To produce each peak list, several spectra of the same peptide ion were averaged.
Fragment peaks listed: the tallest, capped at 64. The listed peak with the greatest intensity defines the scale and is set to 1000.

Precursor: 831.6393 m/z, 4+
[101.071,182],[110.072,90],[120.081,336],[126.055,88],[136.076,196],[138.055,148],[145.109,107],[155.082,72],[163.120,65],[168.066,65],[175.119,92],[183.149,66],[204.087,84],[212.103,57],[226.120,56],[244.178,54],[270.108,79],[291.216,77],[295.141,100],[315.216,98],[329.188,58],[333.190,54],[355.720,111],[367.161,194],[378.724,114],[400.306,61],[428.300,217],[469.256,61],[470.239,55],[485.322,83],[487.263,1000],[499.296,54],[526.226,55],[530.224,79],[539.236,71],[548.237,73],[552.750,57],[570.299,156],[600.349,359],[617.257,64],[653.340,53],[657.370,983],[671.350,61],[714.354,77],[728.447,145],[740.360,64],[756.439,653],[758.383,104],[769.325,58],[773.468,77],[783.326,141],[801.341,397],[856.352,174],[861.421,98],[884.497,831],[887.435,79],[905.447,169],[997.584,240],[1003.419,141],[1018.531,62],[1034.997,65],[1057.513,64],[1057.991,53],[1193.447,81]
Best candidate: (itraq4)-VALGDGVQLPPGDYSTT(ph)PGGTLFSTT(ph)PGGTR
Reliability: 45%
Runners-up: (itraq4)-VALGDGVQLPPGDYSTTPGGT(ph)LFSTT(ph)PGGTR (20%); (itraq4)-VALGDGVQLPPGDYS(ph)TTPGGTLFSTT(ph)PGGTR (15%); (itraq4)-VALGDGVQLPPGDYST(ph)TPGGTLFSTT(ph)PGGTR (10%)
These differ only in where the modification sits.
From protein: Eukaryotic translation initiation factor 4E-binding protein 1 (Eif4ebp1, Q60876) | Position in protein: 20-50
Fragment assignments under the best match:
487.263 → y5
657.370 → b6
884.497 → b8
756.439 → b7
600.349 → b5
120.081 → Imm-F
997.584 → b9
428.300 → b3
136.076 → Imm-Y
367.161 → internal-PPGD
101.071 → Imm-Q
856.352 → y8
905.447 → y9-H3PO4
570.299 → y6-H3PO4
728.447 → a7
1003.419 → y9
145.109 → cleaved tag
758.383 → y8-H3PO4
315.216 → b2
175.119 → y1
485.322 → b4
530.224 → internal-PPGDY
270.108 → internal-PGD
155.082 → internal-PG
617.257 → internal-PPGDYS
1018.531 → y10-H3PO4
671.350 → y7-H3PO4
469.256 → y5-H2O
400.306 → a3
329.188 → internal-GGTL
769.325 → y7
212.103 → internal-PGG
470.239 → y5-NH3
244.178 → b1
333.190 → y3

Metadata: The sample derives from Mus musculus. Peptides were fragmented with HCD.